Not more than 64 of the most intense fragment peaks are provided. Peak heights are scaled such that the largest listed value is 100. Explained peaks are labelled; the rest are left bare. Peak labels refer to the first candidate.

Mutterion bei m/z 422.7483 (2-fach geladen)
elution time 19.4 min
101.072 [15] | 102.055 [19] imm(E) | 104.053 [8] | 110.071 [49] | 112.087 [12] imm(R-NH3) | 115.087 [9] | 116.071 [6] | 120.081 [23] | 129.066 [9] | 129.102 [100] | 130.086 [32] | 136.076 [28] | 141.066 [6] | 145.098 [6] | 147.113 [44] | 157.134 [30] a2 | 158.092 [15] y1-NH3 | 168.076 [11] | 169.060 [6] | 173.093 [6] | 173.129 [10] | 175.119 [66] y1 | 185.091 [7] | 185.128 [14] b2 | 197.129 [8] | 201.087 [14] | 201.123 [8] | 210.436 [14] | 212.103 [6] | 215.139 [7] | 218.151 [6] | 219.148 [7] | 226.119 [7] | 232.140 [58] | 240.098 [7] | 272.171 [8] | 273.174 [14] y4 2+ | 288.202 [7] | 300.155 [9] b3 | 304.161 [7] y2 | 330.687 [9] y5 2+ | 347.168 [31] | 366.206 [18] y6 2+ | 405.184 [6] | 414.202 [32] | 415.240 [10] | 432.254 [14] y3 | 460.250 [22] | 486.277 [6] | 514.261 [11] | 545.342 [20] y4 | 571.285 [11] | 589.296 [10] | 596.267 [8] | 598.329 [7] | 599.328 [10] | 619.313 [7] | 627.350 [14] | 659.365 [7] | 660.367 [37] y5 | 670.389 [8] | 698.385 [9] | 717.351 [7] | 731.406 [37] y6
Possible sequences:
#1 IADLKER (0.99)
Chemical formula: C36H65N11O12
Calculated monoisotopic mass: 843.4814 Da
Precursor mass error: +0.7 ppm
Bonds covered: 6 of 6
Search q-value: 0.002
Protein: Spectrin beta chain (Sptbn2, Q68FG2)
Neutral mass: 843.482 Da
Order not shown by the fragments: none

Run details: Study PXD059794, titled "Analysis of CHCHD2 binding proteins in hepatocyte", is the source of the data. The biological material was derived from Mus musculus. The sample: material: primary hepatocytes; genotype: overexpression of human CHCHD2 (adenovirus); extract: co-immunoprecipitation eluate. The sample was digested using trypsin. The data come from Q Exactive HF.